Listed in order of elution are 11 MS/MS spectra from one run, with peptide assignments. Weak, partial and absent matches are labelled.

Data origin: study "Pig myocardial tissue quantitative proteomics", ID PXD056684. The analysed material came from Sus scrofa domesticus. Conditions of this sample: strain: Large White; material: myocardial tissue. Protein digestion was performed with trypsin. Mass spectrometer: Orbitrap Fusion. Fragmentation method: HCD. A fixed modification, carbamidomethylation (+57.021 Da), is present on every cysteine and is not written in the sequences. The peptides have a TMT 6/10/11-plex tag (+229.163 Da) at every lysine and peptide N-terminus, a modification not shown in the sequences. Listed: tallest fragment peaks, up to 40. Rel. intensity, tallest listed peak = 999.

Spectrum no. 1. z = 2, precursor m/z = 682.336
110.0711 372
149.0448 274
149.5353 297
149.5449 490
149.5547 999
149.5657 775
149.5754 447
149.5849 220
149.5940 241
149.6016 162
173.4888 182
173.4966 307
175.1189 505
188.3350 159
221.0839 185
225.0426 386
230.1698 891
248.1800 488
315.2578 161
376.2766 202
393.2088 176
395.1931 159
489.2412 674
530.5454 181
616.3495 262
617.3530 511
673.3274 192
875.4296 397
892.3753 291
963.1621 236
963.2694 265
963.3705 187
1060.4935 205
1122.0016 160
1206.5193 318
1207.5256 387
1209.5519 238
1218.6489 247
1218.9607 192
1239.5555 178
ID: LESGGSDAGGER
Probability: 0.85
Lower-ranked matches: other (prob. 0.15)
Measured neutral mass: 1362.657 Da
Marked peaks: y1+ (175.1189), cleaved tag (230.1698), a1+ (315.2578), y5+ (489.2412), b4+ (616.3495), precursor-H2O++ (673.3274), b7+ (875.4296), y10+ (892.3753)

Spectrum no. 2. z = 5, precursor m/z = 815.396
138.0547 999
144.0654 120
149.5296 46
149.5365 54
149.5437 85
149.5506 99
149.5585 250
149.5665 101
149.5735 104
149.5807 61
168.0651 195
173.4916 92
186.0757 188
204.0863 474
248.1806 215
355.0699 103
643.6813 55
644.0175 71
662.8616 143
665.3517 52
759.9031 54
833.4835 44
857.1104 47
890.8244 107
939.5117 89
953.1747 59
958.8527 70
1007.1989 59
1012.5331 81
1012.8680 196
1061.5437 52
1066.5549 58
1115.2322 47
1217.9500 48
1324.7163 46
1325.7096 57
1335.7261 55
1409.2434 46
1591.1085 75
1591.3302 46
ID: no reliable match
Measured neutral mass: 4071.944 Da

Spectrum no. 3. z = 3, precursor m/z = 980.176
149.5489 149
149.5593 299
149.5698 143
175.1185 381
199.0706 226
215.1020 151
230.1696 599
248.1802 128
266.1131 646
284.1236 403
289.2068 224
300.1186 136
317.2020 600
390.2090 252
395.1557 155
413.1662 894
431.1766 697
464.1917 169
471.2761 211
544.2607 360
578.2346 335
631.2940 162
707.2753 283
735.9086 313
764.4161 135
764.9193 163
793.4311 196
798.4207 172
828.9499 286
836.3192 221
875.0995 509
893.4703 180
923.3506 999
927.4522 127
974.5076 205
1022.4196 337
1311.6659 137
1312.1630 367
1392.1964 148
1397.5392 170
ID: SPPAESGAEAQSFRLPTGAQVDLQPR
Probability: 0.50
Lower-ranked matches: other (prob. 0.50)
Measured neutral mass: 2937.506 Da
Marked peaks: y1+ (175.1185), cleaved tag (230.1696), a1+ (289.2068), b1+ (317.2020), b6+ (798.4207), precursor-NH3+++ (974.5076), y25++ (1311.6659), y25++ isotope (1312.1630)

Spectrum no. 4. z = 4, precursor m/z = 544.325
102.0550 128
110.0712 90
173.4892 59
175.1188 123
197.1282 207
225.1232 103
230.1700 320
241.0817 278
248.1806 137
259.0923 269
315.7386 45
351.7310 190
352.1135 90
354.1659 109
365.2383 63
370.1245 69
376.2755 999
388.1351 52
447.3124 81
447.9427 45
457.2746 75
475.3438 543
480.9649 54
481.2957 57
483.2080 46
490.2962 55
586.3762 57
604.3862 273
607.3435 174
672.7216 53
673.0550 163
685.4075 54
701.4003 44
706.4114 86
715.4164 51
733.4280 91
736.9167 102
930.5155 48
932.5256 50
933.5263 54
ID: KDEQSSELRPAVK
Probability: 0.25
Lower-ranked matches: other (prob. 0.75)
Measured neutral mass: 2173.271 Da
Marked peaks: immonium E (102.0550), cleaved tag (230.1700), b2++ (351.7310), y1+ (376.2755), y2+ (475.3438), y11++ (736.9167)

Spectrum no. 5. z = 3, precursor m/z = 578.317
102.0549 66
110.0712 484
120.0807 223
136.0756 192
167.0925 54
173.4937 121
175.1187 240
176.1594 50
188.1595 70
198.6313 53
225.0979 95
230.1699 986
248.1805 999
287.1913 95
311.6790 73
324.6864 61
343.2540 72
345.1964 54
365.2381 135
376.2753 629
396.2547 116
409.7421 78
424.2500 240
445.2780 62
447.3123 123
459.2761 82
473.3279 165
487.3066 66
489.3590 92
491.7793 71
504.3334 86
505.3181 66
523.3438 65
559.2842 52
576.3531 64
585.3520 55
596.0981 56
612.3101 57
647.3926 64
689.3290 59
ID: none found
Measured neutral mass: 1731.929 Da

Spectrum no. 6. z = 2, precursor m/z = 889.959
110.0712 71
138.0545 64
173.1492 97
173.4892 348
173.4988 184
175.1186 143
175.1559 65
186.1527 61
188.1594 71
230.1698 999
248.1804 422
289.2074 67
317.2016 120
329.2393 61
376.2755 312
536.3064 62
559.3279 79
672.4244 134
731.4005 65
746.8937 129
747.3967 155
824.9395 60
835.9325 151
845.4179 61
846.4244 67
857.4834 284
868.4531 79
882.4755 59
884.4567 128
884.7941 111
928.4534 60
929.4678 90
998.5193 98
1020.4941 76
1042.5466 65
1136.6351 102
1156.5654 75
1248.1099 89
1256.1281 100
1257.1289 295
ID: ISELSLCDLAGSER
Probability: 0.65
Lower-ranked matches: other (prob. 0.35)
Measured neutral mass: 1777.903 Da
Marked peaks: y1+ (175.1186), cleaved tag (230.1698), b3+ (559.3279), b4+ (672.4244), y9+ (1020.4941)

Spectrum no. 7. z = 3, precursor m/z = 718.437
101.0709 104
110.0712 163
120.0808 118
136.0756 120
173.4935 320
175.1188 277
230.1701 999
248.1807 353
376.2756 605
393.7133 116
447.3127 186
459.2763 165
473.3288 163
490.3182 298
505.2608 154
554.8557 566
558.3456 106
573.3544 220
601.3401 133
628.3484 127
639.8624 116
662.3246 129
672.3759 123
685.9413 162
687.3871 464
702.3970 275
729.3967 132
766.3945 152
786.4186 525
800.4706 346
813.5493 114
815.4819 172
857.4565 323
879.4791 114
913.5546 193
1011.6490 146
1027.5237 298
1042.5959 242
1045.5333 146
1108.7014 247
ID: unidentified
Measured neutral mass: 2152.289 Da
Seems to contain ions of: TQVELLEPPTPALKR (3+, m/z 717.44): y1+ (175.1188), b2+ (459.2763), b3+ (558.3456), b4+ (687.3871), b5+ (800.4706), y5+ (813.5493), b6+ (913.5546), y7+ (1011.6490), b7+ (1042.5959), y8+ (1108.7014)

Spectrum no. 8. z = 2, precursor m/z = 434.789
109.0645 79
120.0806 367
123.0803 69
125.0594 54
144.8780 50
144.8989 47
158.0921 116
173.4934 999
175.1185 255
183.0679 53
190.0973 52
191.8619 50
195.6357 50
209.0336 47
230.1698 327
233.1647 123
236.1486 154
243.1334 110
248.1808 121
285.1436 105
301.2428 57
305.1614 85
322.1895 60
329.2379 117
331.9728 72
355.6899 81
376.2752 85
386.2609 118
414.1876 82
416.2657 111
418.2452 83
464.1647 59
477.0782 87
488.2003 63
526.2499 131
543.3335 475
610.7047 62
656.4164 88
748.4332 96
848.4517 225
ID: no confident match
Measured neutral mass: 867.563 Da

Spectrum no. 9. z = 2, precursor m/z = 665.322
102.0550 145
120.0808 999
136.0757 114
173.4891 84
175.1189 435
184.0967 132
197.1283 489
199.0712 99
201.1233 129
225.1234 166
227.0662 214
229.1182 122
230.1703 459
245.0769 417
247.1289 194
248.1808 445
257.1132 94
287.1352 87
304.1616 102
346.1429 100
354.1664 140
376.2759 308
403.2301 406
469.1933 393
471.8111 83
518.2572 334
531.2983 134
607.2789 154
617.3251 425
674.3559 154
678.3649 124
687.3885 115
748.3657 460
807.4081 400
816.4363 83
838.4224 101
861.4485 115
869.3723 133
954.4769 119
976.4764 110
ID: no confident match
Measured neutral mass: 1328.629 Da

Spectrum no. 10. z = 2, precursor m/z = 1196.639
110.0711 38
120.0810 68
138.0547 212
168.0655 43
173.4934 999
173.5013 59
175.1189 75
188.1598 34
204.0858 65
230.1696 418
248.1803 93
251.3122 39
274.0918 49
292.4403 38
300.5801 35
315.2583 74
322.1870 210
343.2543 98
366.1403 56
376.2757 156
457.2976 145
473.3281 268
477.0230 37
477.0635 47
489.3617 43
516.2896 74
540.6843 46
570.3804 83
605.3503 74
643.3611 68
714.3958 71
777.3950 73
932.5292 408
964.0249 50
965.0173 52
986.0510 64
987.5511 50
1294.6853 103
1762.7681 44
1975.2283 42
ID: no confident match
Measured neutral mass: 2391.263 Da

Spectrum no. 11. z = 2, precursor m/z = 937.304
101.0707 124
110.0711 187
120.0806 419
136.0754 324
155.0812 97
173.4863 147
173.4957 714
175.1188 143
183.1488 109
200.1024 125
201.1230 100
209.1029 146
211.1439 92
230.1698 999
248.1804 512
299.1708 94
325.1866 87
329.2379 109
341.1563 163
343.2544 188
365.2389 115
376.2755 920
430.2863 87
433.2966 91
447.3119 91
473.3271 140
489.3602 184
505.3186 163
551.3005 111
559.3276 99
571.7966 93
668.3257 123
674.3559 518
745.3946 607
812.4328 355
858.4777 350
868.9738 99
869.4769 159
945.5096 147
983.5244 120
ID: unknown
Measured neutral mass: 1872.593 Da